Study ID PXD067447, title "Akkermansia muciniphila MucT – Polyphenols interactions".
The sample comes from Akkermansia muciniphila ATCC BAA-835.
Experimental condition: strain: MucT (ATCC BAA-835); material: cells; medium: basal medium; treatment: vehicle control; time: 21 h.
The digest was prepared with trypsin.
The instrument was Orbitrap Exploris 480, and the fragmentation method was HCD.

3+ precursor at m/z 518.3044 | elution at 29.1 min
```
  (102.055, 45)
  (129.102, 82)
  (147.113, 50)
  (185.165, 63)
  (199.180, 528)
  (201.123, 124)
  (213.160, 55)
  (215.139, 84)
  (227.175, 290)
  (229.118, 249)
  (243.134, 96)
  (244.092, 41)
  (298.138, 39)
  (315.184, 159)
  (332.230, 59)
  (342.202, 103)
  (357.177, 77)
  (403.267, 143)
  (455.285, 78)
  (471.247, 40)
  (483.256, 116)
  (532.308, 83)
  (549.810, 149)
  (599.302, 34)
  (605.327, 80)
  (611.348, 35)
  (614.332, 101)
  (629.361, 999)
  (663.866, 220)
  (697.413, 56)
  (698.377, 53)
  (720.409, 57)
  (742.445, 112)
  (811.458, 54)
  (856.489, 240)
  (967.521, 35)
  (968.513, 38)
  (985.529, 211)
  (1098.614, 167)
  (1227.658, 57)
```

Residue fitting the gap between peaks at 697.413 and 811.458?
Taking the difference yields 114.045, in agreement with asparagine (N), residue mass 114.043.

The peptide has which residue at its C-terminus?
That is lysine (K).

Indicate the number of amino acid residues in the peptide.
Peptide length = 14 residues.

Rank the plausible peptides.
LLVELENLPEAGKK - confident, 99%

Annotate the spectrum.
102.055 (Imm-E); 129.102 (y1-H2O); 147.113 (y1); 185.165 (internal-LV-CO); 199.180 (a2); 201.123 (internal-VE-CO); 213.160 (internal-LV); 215.139 (internal-EL-CO); 227.175 (b2); 229.118 (internal-VE); 243.134 (internal-EL); 244.092 (internal-EN); 298.138 (internal-PEA); 315.184 (y6^2+); 332.230 (y3); 342.202 (internal-LVE); 357.177 (internal-LEN); 403.267 (y4); 455.285 (b4); 471.247 (internal-VELE); 483.256 (internal-PEAGK); 532.308 (y5); 549.810 (y10^2+); 605.327 (y11-H2O^2+); 611.348 (y6-H2O); 614.332 (y11^2+); 629.361 (y6); 663.866 (y12^2+); 697.413 (b6); 720.409 (y13^2+); 742.445 (y7); 811.458 (b7); 856.489 (y8); 967.521 (y9-H2O); 985.529 (y9); 1098.614 (y10); 1227.658 (y11)

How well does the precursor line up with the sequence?
The calculated m/z comes out at 518.3030, for an error of +2.7 ppm.

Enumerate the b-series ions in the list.
b2, b4, b6 and b7.

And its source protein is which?
DUF177 domain-containing protein (Amuc_0267, B2UMG1), residues 4 to 17.